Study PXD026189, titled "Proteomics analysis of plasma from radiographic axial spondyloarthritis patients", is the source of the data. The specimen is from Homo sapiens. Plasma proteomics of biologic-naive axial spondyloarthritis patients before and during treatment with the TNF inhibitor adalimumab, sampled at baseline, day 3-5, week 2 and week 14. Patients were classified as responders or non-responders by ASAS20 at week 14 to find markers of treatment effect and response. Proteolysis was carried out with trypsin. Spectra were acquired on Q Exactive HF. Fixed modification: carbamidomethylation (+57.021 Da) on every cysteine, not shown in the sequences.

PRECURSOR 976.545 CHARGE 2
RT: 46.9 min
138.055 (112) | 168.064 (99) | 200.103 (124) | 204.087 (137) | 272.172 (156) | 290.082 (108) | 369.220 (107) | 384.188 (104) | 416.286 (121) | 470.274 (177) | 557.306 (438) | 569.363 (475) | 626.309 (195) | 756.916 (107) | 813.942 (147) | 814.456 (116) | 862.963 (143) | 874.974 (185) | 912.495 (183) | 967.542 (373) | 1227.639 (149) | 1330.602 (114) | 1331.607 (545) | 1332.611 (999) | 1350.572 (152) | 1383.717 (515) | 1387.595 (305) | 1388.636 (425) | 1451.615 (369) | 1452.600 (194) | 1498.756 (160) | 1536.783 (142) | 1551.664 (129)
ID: KVLLDGVQ[Deamidated]NPRAEDLVGK, probability 35%; alternatively none of these, probability 65%
Measured neutral mass: 1951.075 Da
Labelled peaks: 1383.717 is y13; 569.363 is b5; 967.542 is precursor-H2O++; 874.974 is b16++; 912.495 is y17++; 1498.756 is y14; 1227.639 is y11; 862.963 is y16++; 1536.783 is b14; 416.286 is y4